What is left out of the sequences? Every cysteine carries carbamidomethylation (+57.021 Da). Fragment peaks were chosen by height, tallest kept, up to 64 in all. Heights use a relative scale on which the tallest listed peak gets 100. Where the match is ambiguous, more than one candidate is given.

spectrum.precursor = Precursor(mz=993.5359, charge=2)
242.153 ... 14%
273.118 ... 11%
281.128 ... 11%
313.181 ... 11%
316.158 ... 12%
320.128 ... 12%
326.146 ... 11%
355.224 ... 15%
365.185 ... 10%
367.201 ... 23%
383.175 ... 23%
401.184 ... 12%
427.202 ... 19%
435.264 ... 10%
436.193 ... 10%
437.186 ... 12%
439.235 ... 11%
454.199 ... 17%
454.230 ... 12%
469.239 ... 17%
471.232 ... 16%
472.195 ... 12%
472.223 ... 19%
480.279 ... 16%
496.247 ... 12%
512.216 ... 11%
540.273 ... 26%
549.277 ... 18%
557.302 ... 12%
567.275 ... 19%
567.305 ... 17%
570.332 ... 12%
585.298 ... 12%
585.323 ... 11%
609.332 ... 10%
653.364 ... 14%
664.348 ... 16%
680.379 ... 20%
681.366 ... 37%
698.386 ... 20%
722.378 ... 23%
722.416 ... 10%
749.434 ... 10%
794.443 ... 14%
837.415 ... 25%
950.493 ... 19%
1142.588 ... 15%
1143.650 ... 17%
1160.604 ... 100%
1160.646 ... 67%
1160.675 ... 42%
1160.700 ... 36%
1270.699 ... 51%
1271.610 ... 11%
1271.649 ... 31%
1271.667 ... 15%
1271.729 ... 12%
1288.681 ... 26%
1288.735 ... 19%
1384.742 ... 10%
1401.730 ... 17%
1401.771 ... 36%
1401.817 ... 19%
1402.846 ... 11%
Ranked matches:
1. AGGSAGALLQPLLDNQIGYK: almost certain
Modifications: none
Chemical formula: C88H144N24O28
Calculated mass: 1985.0582 Da
Explained intensity: 39%
Cleavages seen: 11 of 19
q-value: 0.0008
Precursor neutral mass: 1985.057 Da
Residues the ladder does not order: A1-S4, A5-G6, P11-L12, N15-Q16, G18-K20
Matched peaks:
242.153 ... 14% [?]
273.118 ... 11% [b4]
281.128 ... 11% [?]
313.181 ... 11% [?]
316.158 ... 12% [?]
320.128 ... 12% [?]
326.146 ... 11% [b5-H2O]
355.224 ... 15% [?]
365.185 ... 10% [?]
367.201 ... 23% [y3]
383.175 ... 23% [b6-H2O]
401.184 ... 12% [b6]
427.202 ... 19% [?]
435.264 ... 10% [?]
436.193 ... 10% [?]
437.186 ... 12% [?]
439.235 ... 11% [?]
454.199 ... 17% [b7-H2O]
454.230 ... 12% [?]
469.239 ... 17% [?]
471.232 ... 16% [?]
472.195 ... 12% [?]
472.223 ... 19% [b7]
480.279 ... 16% [y4]
496.247 ... 12% [?]
512.216 ... 11% [?]
540.273 ... 26% [?]
549.277 ... 18% [?]
557.302 ... 12% [a8]
567.275 ... 19% [?]
567.305 ... 17% [?]
570.332 ... 12% [?]
585.298 ... 12% [b8]
585.323 ... 11% [?]
609.332 ... 10% [?]
653.364 ... 14% [?]
664.348 ... 16% [?]
680.379 ... 20% [b9-H2O]
681.366 ... 37% [?]
698.386 ... 20% [b9]
722.378 ... 23% [y6]
722.416 ... 10% [?]
749.434 ... 10% [y13-NH3^2]
794.443 ... 14% [?]
837.415 ... 25% [y7]
950.493 ... 19% [y8]
1142.588 ... 15% [?]
1143.650 ... 17% [?]
1160.604 ... 100% [?]
1160.646 ... 67% [y10]
1160.675 ... 42% [?]
1160.700 ... 36% [?]
1270.699 ... 51% [y11-H2O]
1271.610 ... 11% [?]
1271.649 ... 31% [?]
1271.667 ... 15% [y11-NH3]
1271.729 ... 12% [?]
1288.681 ... 26% [y11]
1288.735 ... 19% [?]
1384.742 ... 10% [y12-NH3]
1401.730 ... 17% [?]
1401.771 ... 36% [y12]
1401.817 ... 19% [?]
1402.846 ... 11% [?]

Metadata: Digestion: trypsin. Acquired on TripleTOF 5600+.